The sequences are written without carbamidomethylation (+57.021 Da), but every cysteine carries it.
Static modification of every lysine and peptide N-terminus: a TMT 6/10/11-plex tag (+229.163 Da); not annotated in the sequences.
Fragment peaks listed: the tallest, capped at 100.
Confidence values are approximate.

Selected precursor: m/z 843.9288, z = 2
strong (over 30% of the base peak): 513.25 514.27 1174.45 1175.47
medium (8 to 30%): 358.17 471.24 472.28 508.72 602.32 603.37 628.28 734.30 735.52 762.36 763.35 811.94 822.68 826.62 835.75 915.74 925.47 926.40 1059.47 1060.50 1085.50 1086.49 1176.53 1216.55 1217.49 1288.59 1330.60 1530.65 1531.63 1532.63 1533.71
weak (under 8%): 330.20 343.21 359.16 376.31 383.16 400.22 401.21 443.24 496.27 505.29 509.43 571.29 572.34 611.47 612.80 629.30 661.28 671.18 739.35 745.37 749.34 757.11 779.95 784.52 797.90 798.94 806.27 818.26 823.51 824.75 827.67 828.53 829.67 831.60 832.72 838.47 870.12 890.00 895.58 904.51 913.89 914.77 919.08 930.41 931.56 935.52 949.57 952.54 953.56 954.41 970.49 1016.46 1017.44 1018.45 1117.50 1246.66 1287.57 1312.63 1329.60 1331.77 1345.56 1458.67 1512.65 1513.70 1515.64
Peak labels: 400.22 (y3+ +PQR); 513.25 (y4+ +L); 628.28 (y5+ +D); 925.47 (y8+ +PAE); 1085.50 (y9+ +C); 1216.55 (y10+ +M); 1329.60 (y11+ +L); 358.17 (b1+ +Q); 471.24 (b2+ +L); 602.32 (b3+ +M); 762.36 (b4+ +C); 930.41 (b6+ +PA); 1059.47 (b7+ +E); 1174.45 (b8+ +D); 1287.57 (b9+ +L); 1512.65 (b11+ +PQ); 383.16 (y3-NH3+); 496.27 (y4-NH3+); 739.35 (y6-H2O+); 1312.63 (y11-NH3+); 745.37 (b4-NH3+); 330.20 (a1+); 443.24 (a2+); 734.30 (a4+); 763.35 (b4+ M+1)
Match: QLMCPAEDLPQR
Est. probability: 99%
Elemental formula: C68[13C]4H120N19[15N]O22S2 | Calculated mass: 1685.8432 Da | Matched intensity: 33% | Protein: Sodium- and chloride-dependent GABA transporter 2 (SLC6A13, Q9NSD5) | Position in protein: 566-577 | Species: Homo sapiens

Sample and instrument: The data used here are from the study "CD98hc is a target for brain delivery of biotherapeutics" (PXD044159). Organism: Homo sapiens. The sample was digested using trypsin. The measurements used Orbitrap Fusion as the mass spectrometer and CID for fragmentation. The fragment scans are low resolution (about ±0.5 m/z).